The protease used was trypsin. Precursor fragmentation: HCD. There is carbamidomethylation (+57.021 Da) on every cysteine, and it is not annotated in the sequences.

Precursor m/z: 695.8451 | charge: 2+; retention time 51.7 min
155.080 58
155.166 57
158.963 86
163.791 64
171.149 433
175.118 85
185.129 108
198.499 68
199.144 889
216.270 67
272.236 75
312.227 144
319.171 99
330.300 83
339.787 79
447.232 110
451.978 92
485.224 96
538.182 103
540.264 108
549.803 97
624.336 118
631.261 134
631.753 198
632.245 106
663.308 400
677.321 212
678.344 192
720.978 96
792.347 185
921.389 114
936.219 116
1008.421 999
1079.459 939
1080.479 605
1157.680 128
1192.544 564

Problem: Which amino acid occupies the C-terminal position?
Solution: Arginine (R).

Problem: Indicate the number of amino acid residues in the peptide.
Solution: A total of 13 residues.

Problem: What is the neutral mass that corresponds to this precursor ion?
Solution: Mass (neutral) 1389.676 Da, computed as (m/z − 1.00728) × 2.

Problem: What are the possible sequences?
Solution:
* VVIASEDTEQGSR	very high

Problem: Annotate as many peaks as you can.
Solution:
ion	m/z
y1	175.118
y3	319.171
y4	447.232
y6	677.321
y7	792.347
y8	921.389
y9	1008.421
y10	1079.459
y11	1192.544
b2	199.144
b3	312.227
a2	171.149
internal IA	185.129

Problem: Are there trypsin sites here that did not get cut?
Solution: No site was missed.

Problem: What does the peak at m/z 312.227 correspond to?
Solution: The peak at m/z 312.227 is assigned to b3, which represents the first 3 residues (VVI), charge 1+.

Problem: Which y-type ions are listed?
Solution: y1, y3, y4, y6, y7, y8, y9, y10 and y11.